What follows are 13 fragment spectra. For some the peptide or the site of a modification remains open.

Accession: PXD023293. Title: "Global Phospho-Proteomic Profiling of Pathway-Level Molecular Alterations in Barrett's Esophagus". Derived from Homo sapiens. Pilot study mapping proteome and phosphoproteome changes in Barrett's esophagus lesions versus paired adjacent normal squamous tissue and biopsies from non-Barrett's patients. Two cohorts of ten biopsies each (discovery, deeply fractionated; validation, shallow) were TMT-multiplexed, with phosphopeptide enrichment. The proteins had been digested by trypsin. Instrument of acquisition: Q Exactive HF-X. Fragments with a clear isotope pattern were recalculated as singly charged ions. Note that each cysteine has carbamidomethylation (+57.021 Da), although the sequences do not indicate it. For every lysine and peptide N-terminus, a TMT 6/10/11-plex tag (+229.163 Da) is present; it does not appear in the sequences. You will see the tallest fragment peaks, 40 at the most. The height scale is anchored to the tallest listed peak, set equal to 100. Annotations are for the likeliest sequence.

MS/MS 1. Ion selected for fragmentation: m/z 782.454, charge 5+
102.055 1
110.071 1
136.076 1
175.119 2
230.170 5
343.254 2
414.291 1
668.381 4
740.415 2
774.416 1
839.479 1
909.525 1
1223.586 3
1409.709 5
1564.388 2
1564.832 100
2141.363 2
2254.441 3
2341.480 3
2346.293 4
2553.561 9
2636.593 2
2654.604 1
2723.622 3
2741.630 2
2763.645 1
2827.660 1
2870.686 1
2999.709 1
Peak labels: y20 (2827.660) | b6 (740.415) | b7 +V (839.479) | y20-CH4SO (2763.645) | immonium E (102.055) | immonium H (110.071) | tag ion (230.170)
Leading candidate: GLPAGDVLEPVQKPHEGPGEM(ox)GKPVVIPK
Confidence: possible

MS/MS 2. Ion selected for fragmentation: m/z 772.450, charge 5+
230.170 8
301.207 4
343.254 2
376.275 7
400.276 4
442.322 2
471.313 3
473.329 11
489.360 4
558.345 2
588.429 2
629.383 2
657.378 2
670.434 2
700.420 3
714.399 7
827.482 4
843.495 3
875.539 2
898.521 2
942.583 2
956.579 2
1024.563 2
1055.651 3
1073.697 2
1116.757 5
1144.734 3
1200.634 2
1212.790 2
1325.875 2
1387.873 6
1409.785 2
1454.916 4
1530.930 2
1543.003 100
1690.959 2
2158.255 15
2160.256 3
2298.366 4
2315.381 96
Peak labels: y1 +K (376.275) | y2 +P (473.329) | y7 (942.583) | b4 (657.378) | b5 +G (714.399) | b6 +I (827.482) | b7 +A (898.521) | b9-H2O (1024.563) | a4 (629.383) | tag ion (230.170)
Leading candidate: EAVQGIAGSLAPPLTKEETVQGPIAPATSLPK
Confidence: possible

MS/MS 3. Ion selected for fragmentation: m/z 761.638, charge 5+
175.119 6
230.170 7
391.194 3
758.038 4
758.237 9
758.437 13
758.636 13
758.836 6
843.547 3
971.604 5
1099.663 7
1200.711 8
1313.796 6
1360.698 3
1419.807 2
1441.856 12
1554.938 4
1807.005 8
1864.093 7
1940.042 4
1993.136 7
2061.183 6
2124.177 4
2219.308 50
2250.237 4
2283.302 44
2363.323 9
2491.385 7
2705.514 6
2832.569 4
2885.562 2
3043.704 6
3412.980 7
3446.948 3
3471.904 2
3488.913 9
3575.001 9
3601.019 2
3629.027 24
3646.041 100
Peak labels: y1 +R (175.119) | y3 +SE (391.194) | y10 (1419.807) | y12 +SK (1864.093) | y13 +E (1993.136) | y15 +QE (2250.237) | y16 +L (2363.323) | y17 +Q (2491.385) | y19 +TL (2705.514) | y23 (3446.948) | b3 +QKQ (843.547) | b4 +Q (971.604) | b5 +Q (1099.663) | b6 +T (1200.711) | b7 +L (1313.796) | b8 +Q (1441.856) | b9 +L (1554.938) | b23-NH3^2+ (1807.005) | parent-H2O^5+ (758.038) | parent-NH3^5+ (758.237) | tag ion (230.170) | parent-NH3^5+ iso1 (758.437) | parent-NH3^5+ iso2 (758.636) | parent-NH3^5+ iso3 (758.836)
Leading candidate: QKQQQTLQLQEESKLLSQKTESER
Confidence: confident

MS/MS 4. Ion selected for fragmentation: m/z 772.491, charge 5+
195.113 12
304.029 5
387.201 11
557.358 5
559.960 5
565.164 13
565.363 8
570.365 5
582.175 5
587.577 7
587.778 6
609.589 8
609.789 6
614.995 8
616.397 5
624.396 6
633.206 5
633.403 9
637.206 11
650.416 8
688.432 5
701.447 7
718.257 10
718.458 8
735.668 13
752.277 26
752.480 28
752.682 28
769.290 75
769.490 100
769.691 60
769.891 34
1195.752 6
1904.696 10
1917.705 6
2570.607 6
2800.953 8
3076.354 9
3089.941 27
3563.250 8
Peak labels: y6^2+ (557.358) | b8^2+ (688.432)
Leading candidate: EQHPVKVVSTKRPITKPPAKDK
Confidence: possible

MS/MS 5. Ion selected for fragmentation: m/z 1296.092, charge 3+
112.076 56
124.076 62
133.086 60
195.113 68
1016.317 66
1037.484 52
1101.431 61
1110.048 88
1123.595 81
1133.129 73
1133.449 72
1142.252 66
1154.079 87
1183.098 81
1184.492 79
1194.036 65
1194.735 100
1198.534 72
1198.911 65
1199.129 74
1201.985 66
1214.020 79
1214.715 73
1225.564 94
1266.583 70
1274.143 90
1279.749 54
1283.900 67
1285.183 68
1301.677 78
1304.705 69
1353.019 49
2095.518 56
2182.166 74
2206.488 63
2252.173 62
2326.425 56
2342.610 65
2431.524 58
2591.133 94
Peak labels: b21 (2252.173)
Leading candidate: VVGFHVLGPNAGEVTQGFAAALKCGLTKK
Confidence: possible

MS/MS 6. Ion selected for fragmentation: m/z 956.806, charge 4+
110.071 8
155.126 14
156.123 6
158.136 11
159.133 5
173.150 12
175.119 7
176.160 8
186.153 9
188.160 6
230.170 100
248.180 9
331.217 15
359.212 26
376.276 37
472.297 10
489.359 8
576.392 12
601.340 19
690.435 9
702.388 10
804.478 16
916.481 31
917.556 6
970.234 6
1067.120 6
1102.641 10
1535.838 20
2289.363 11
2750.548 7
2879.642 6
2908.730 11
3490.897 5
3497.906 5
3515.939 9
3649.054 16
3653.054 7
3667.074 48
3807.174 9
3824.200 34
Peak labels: y1 +K (376.276) | y2 +I (489.359) | y3 +S (576.392) | y4 +N (690.435) | y5 +N (804.478) | y6 +I (917.556) | y8 +GQ (1102.641) | y14 (2289.363) | y17 +FKD (2908.730) | b1 +E (359.212) | b2 +L (472.297) | b3 +E (601.340) | b4 +T (702.388) | b6 +VD (916.481) | b9 +FKD (1535.838) | a1 (331.217) | parent (3824.200) | tag ion (230.170)
Leading candidate: ELETVDFKDKLEETKGQINNSIK
Confidence: confident

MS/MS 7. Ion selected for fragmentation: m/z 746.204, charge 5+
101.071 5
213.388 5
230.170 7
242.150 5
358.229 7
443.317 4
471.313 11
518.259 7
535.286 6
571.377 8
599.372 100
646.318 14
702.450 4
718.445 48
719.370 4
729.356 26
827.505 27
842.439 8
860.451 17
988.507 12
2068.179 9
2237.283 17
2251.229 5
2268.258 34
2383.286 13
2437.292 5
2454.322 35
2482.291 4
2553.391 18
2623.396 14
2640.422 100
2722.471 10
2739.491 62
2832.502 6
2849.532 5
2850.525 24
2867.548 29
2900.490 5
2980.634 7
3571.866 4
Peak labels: y5 (827.505) | y14 (2068.179) | y16 +AE (2268.258) | y17 +D (2383.286) | y18 +A (2454.322) | y19 +V (2553.391) | y20 +S (2640.422) | y21 +V (2739.491) | y22 +Q (2867.548) | y23 +L (2980.634) | b1 +Q (358.229) | b2 +C (518.259) | b3 +Q (646.318) | b5 +TL (860.451) | b6 +Q (988.507) | b22 (2900.490) | y16-NH3 (2251.229) | y18-NH3 (2437.292) | y20-NH3 (2623.396) | y21-NH3 (2722.471) | y22-H2O (2849.532) | y22-NH3 (2850.525) | b4-H2O (729.356) | b5-H2O (842.439) | int LQ (242.150) | immonium Q (101.071) | tag ion (230.170)
Leading candidate: QCQTLQVSVADAEQRGENALKDAHSKR
Confidence: confident

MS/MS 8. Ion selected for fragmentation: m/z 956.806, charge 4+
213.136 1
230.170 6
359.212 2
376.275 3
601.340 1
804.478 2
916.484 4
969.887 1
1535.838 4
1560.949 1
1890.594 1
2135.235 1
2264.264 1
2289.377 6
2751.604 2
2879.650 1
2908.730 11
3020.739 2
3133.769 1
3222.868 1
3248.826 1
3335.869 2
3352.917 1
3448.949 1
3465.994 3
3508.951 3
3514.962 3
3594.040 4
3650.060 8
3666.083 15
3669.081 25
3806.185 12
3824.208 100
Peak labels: y1 +K (376.275) | y5 (804.478) | y10 (1560.949) | y14 (2289.377) | y17 +FKD (2908.730) | y21 (3352.917) | y22 +L (3465.994) | b1 +E (359.212) | b3 +LE (601.340) | b6 +TVD (916.484) | b9 +FKD (1535.838) | b12 +KLE (2135.235) | b13 +E (2264.264) | b17^3+ (969.887) | b18 +I (3020.739) | b20 +NN (3248.826) | b21 +S (3335.869) | b22 +I (3448.949) | parent (3824.208) | tag ion (230.170)
Leading candidate: ELETVDFKDKLEETKGQINNSIK
Confidence: confident

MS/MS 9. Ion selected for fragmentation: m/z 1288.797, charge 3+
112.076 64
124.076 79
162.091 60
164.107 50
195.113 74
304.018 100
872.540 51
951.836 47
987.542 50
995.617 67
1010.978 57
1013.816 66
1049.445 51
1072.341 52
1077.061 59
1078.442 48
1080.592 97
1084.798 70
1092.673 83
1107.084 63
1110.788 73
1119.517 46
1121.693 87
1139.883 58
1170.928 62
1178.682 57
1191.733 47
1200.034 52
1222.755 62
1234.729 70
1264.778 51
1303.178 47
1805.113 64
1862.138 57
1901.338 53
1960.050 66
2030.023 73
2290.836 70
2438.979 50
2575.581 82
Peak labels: b13^2+ (995.617) | b15^2+ +KP (1222.755)
Leading candidate: ILELLRHMVAQKVKPNLQTFNTILK
Confidence: possible

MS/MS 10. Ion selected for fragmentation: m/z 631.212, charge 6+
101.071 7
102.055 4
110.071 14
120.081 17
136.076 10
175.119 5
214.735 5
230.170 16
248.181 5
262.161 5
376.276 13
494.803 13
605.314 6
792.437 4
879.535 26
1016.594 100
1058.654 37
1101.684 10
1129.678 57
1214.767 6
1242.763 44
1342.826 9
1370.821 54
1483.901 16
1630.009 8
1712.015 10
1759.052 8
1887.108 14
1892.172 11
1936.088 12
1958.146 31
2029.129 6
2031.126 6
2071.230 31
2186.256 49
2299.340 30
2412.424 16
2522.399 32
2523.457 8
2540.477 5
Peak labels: y1 +K (376.276) | y7 (1058.654) | y10 +KVD (1630.009) | y11 +E (1759.052) | y12 +Q (1887.108) | y13 +A (1958.146) | y14 +L (2071.230) | y15 +D (2186.256) | y16 +L (2299.340) | y17 +L (2412.424) | y18 +Q (2540.477) | b3 +KYE (879.535) | b4 +H (1016.594) | b5 +L (1129.678) | b6 +L (1242.763) | b7 +Q (1370.821) | b8 +L (1483.901) | b10 +LD (1712.015) | y18-NH3 (2523.457) | a5 (1101.684) | a6 (1214.767) | a7 (1342.826) | immonium Q (101.071) | immonium E (102.055) | immonium H (110.071) | immonium Y (136.076) | tag ion (230.170)
Leading candidate: KYEHLLQLLDLAQEKVDVANRLEK
Confidence: confident

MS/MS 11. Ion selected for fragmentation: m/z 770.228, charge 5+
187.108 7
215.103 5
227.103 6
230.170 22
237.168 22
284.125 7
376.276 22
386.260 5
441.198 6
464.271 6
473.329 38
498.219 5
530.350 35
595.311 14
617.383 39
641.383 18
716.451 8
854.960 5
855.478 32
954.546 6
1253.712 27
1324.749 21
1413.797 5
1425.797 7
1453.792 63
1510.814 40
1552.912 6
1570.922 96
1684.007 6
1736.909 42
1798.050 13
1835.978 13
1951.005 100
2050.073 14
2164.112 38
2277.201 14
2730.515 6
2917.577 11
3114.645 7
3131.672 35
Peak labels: y1 +K (376.276) | y2 +P (473.329) | y2^2+ (237.168) | y3 +G (530.350) | y4 +S (617.383) | y5 +V (716.451) | y11 (1570.922) | y12 +L (1684.007) | y13 +N (1798.050) | b2 +FS (464.271) | b3 +M (595.311) | b7 (1253.712) | b8 +A (1324.749) | b9 +E (1453.792) | b10 +G (1510.814) | b12 +PE (1736.909) | b13 +V (1835.978) | b14 +D (1951.005) | b15 +V (2050.073) | b16 +N (2164.112) | b17 +L (2277.201) | b21 (2917.577) | b23 +VD (3131.672) | y11-H2O (1552.912) | b23-NH3 (3114.645) | a9 (1425.797) | int VS (187.108) | int VD (215.103) | int PE (227.103) | int EGP (284.125) | int PEVD (441.198) | int PKAD (641.383) | int PKADVD (855.478) | tag ion (230.170)
Leading candidate: FSMPGFKAEGPEVDVNLPKADVDVSGPK
Confidence: confident

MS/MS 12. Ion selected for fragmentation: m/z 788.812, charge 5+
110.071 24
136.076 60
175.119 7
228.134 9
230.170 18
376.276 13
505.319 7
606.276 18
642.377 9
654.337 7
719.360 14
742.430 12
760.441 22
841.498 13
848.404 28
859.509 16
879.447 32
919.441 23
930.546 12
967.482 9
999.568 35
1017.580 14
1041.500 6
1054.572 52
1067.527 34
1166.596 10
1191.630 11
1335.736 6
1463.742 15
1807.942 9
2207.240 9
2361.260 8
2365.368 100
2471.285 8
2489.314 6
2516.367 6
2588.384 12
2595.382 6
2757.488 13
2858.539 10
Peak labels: nothing assigned
Leading candidate: unknown

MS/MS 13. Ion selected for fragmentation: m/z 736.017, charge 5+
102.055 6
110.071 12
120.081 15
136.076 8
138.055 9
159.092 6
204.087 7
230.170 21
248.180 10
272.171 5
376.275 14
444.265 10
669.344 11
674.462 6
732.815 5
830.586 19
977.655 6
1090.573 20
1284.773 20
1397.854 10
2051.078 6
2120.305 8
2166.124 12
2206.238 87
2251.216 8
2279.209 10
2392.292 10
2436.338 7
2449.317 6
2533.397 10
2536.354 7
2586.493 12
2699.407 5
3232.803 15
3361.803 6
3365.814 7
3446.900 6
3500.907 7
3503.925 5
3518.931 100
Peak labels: y1 +K (376.275) | y3 +PK (830.586) | y4 +F (977.655) | y7 +GSY (1284.773) | y8 +L (1397.854) | y16 (2586.493) | y21 (3232.803) | b2 +VD (444.265) | b7 (1090.573) | b14 (2166.124) | b15 +L (2279.209) | b16 +L (2392.292) | b17 +G (2449.317) | b18 +S (2536.354) | b19 +Y (2699.407) | a15 (2251.216) | immonium E (102.055) | immonium F (120.081) | immonium Y (136.076) | tag ion (230.170)
Leading candidate: VDVFREDLCTKTENLLGSYFPKK
Confidence: probable